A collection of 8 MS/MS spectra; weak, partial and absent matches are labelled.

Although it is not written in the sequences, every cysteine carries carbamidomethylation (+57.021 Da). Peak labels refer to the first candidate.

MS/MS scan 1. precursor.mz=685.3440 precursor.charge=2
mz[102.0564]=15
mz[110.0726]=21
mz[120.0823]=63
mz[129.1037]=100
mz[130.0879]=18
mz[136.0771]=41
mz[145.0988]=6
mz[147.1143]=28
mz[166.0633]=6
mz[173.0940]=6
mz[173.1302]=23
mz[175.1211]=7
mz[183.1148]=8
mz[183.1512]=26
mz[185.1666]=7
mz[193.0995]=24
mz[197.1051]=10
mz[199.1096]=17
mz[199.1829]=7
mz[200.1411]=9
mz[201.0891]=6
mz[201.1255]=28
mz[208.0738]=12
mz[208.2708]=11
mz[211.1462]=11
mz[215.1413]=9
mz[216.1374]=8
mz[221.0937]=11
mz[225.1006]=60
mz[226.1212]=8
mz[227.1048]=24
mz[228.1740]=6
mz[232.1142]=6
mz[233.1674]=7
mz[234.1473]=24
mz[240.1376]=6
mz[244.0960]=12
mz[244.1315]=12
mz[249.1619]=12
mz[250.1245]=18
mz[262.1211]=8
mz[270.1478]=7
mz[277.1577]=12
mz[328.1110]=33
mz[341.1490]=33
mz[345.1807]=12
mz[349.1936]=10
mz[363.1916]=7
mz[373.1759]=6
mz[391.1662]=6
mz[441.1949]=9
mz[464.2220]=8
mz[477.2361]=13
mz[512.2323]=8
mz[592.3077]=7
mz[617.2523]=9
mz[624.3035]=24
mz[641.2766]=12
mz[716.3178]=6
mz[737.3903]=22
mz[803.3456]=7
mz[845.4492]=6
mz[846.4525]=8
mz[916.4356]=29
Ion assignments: no ion series assigned
Peptide: no confident match

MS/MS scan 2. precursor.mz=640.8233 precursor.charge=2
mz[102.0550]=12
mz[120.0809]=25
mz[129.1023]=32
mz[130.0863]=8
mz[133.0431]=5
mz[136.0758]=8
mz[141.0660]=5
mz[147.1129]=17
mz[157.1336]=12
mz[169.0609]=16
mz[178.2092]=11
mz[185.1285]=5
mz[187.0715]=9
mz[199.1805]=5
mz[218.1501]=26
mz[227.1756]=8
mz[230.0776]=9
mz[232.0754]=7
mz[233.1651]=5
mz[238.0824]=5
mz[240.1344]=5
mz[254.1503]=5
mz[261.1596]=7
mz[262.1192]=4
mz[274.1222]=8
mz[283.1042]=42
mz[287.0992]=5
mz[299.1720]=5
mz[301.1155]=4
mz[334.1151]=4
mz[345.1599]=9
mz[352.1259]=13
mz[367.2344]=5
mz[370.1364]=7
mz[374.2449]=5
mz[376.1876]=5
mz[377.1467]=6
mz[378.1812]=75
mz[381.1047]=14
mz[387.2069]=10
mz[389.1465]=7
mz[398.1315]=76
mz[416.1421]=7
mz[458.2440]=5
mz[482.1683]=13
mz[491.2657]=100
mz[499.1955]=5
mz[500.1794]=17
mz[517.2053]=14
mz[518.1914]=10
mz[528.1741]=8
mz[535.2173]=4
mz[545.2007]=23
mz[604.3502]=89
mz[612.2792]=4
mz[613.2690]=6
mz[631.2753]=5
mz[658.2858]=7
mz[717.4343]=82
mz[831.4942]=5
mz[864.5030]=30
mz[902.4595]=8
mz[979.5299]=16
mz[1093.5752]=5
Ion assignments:
147.1129,y1 +K
218.1501,y2 +A
378.1812,y3 +C
491.2657,y4 +L
604.3502,y5 +I
717.4343,y6 +L
864.5030,y7 +F
979.5299,y8 +D
1093.5752,y9 +N
187.0715,b2 +EG
301.1155,b3 +N
416.1421,b4 +D
902.4595,b8
129.1023,y1-H2O
130.0863,y1-NH3
169.0609,b2-H2O
283.1042,b3-H2O
398.1315,b4-H2O
545.2007,b5-H2O
658.2858,b6-H2O
102.0550,a1
199.1805,LI-CO internal
227.1756,LI internal
230.0776,ND internal
232.0754,CA internal
233.1651,FL-CO internal
261.1596,FL internal
274.1222,LC internal
287.0992,GND internal
345.1599,LCA internal
374.2449,FLI internal
376.1876,DFL internal
377.1467,NDF internal
387.2069,ILC internal
458.2440,ILCA internal
120.0809,imm. F
133.0431,imm. C(cam)
Peptide: EGNDFLILCAK at M+1 (confident, 99%)

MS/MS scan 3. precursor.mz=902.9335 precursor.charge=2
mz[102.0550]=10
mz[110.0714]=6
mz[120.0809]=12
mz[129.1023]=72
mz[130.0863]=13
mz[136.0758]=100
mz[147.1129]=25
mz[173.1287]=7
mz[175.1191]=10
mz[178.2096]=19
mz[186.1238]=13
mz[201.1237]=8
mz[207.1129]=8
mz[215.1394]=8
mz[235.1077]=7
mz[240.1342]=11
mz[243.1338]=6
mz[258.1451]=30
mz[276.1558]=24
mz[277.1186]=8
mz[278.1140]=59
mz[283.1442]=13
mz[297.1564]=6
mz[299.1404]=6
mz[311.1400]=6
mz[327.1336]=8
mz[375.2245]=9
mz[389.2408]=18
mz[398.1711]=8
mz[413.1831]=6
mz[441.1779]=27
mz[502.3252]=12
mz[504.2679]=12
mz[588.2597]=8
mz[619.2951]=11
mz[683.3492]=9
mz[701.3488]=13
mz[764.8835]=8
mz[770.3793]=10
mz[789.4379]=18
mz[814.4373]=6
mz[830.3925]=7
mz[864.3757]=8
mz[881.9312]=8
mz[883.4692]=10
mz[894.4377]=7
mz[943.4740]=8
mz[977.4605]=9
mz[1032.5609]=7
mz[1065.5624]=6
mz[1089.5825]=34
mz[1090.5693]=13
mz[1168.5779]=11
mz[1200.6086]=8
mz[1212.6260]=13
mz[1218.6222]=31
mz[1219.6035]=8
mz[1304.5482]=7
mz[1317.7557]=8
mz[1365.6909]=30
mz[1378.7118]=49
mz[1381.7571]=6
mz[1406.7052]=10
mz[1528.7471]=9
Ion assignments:
147.1129,y1 +K
276.1558,y2 +E
389.2408,y3 +I
502.3252,y4 +I
789.4379,y7 +GTE
1032.5609,y9 +KD
1089.5825,y10 +G
1218.6222,y11 +E
1365.6909,y12 +F
683.3492,y12 2+
1528.7471,y13 +Y
764.8835,y13 2+
277.1186,b2 +[Acetyl]-AY
129.1023,y1-H2O
130.0863,y1-NH3
258.1451,y2-H2O
1200.6086,y11-H2O
186.1238,GK internal
215.1394,EI-CO internal
243.1338,EI internal
283.1442,YF-CO internal
299.1404,YY-CO internal
311.1400,YF internal
327.1336,YY internal
102.0550,imm. E
120.0809,imm. F
136.0758,imm. Y
1090.5693,y10 M+1
Peptide: [Acetyl]-AYYFEGKDGTEIIEK (confident, 99%)

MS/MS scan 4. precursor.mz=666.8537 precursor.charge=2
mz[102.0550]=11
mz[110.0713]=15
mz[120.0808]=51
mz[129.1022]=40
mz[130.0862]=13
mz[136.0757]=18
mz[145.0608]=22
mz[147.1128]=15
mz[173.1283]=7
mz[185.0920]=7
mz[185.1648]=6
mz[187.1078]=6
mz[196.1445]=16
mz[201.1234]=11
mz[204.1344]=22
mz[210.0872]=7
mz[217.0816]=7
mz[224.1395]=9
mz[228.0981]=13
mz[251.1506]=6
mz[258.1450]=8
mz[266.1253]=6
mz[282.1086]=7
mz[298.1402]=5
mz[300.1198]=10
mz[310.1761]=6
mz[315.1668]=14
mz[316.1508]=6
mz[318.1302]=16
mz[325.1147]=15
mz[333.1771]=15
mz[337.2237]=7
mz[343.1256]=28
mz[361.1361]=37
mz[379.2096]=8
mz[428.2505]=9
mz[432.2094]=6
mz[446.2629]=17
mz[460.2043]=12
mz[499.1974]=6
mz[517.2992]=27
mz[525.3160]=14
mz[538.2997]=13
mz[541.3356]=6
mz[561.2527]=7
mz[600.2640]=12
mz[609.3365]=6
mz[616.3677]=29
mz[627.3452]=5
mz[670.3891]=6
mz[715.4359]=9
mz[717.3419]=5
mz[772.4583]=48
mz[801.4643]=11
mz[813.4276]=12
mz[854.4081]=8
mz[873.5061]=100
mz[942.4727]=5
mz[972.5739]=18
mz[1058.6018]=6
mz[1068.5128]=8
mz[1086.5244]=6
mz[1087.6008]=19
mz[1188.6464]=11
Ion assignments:
147.1128,y1 +K
204.1344,y2 +G
333.1771,y3 +E
446.2629,y4 +L
517.2992,y5 +A
616.3677,y6 +V
715.4359,y7 +V
772.4583,y8 +G
873.5061,y9 +T
972.5739,y10 +V
1087.6008,y11 +D
1188.6464,y12 +T
129.1022,y1-H2O
130.0862,y1-NH3
187.1078,y2-NH3
315.1668,y3-H2O
316.1508,y3-NH3
428.2505,y4-H2O
173.1283,VT-CO internal
201.1234,VT internal
217.0816,TD internal
258.1450,VTG internal
102.0550,imm. E
Peptide: [Acetyl]-TTDVTGVVALEGK at M+1 (fairly confident, 90%)

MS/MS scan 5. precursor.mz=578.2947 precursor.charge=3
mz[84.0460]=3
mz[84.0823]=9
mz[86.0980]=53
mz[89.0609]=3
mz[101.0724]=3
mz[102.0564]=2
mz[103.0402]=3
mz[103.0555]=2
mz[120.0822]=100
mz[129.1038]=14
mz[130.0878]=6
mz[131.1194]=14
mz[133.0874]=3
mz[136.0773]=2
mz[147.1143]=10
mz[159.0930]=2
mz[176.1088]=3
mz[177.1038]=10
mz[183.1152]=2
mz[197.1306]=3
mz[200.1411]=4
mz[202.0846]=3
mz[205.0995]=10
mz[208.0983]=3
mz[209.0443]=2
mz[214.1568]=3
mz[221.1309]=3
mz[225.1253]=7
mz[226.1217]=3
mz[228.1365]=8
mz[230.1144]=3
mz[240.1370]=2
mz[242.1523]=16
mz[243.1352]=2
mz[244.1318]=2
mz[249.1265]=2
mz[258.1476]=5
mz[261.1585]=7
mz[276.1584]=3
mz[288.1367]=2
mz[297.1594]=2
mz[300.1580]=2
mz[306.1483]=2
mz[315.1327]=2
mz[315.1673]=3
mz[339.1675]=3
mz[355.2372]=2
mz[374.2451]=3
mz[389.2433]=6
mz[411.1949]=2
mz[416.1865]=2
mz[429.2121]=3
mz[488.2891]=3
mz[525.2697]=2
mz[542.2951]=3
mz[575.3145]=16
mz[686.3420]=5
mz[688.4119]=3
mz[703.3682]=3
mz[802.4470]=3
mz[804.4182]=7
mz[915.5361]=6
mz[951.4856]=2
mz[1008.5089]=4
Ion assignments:
147.1143,y1 +K
261.1585,y2 +N
389.2433,y3 +K
802.4470,y7
915.5361,y8 +L
202.0846,b2 +SN
315.1673,b3 +I
129.1038,y1-H2O
130.0878,y1-NH3
244.1318,y2-NH3
297.1594,b3-H2O
200.1411,NI-CO internal
228.1365,NI internal
374.2451,FIL internal
84.0823,imm. K-NH3
86.0980,imm. L/I
120.0822,imm. F
136.0773,imm. Y
Peptide: SNIY[Phospho]FILAARN[Deamidated]KNK (fairly confident, 95%)

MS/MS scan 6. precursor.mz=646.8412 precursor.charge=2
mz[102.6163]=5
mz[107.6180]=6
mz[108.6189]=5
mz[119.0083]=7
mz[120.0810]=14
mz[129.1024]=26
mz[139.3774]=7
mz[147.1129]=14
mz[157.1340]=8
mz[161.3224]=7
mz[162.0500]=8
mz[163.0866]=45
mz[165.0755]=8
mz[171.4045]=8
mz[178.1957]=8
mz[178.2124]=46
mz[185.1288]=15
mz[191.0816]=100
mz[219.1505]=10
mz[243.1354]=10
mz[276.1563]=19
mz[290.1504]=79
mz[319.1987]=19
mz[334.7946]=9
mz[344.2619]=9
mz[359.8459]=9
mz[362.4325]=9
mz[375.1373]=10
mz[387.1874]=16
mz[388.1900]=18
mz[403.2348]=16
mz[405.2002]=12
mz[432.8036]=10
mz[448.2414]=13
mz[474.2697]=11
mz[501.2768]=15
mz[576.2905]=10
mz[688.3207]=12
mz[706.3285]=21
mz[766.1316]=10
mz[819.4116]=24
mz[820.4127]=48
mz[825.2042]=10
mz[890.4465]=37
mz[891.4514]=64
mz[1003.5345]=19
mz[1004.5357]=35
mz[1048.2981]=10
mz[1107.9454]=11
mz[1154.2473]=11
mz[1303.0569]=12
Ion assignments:
147.1129,y1 +K
319.1987,y3 +AT
448.2414,y4 +E
706.3285,y6 +EE
819.4116,y7 +I
890.4465,y8 +A
1003.5345,y9 +I
129.1024,y1-H2O
688.3207,y6-H2O
120.0810,imm. F
820.4127,y7 M+1
891.4514,y8 M+1
1004.5357,y9 M+1
Peptide: [Acetyl]-FVIAIEEEATK at M+1 (fairly confident, 90%)

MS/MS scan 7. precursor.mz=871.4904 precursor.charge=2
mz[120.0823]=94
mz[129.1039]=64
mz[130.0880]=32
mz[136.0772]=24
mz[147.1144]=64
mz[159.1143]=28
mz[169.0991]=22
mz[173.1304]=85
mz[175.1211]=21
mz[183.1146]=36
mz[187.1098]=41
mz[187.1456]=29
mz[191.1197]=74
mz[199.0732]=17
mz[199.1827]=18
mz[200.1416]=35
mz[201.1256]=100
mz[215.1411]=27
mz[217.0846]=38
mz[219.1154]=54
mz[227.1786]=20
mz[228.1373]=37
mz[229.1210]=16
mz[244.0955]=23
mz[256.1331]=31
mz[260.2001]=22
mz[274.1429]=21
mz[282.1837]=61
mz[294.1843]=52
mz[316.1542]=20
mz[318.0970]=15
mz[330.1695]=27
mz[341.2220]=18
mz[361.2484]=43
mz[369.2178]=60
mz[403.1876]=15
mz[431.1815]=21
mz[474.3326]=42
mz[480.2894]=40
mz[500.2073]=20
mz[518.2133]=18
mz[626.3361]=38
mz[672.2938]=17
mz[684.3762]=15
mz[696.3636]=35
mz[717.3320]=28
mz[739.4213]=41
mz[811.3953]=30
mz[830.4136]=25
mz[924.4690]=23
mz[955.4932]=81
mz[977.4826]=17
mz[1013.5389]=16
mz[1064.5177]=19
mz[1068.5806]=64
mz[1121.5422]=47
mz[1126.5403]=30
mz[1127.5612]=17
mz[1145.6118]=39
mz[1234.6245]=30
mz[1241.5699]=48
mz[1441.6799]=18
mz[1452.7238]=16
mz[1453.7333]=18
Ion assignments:
147.1144,y1 +K
260.2001,y2 +I
361.2484,y3 +T
474.3326,y4 +I
229.1210,b2 +LD
316.1542,b3 +S
955.4932,b9
1068.5806,b10 +I
129.1039,y1-H2O
130.0880,y1-NH3
201.1256,a2
256.1331,PTG internal
Peptide: LDSRPTGN[Deamidated]IIAEITIK (confident, 99%)

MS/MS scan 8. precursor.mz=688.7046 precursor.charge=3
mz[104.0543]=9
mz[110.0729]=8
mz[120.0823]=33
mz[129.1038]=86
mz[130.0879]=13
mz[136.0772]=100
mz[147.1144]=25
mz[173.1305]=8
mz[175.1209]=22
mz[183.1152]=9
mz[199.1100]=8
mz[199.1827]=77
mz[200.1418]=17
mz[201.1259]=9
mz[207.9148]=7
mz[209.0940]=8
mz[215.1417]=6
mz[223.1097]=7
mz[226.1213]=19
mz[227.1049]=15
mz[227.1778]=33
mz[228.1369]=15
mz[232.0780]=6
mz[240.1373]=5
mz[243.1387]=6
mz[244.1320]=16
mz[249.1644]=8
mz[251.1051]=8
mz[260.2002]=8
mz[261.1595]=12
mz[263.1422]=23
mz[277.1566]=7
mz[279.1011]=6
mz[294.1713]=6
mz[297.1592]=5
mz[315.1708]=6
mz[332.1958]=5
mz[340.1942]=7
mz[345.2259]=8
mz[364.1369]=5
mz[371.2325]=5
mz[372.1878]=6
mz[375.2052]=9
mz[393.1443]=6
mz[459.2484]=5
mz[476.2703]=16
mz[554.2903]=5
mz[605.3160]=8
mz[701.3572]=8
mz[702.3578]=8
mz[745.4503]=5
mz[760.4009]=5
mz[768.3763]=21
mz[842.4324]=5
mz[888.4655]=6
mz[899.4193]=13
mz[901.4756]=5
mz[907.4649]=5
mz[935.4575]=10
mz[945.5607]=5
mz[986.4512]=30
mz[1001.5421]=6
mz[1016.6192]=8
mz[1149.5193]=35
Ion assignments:
175.1209,y1 +R
345.2259,y3 +GL
476.2703,y4 +M
605.3160,y5 +E
768.3763,y6 +Y
899.4193,y7 +M
986.4512,y8 +S
1149.5193,y9 +Y
888.4655,b14 2+
459.2484,y4-NH3
104.0543,imm. M
110.0729,imm. H
136.0772,imm. Y
Peptide: [Acetyl]-PVHRRILYSMYEMGLR at M+1 (confident, 99%)

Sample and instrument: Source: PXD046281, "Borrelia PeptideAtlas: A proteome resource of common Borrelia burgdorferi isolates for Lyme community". The specimen is from Borreliella burgdorferi.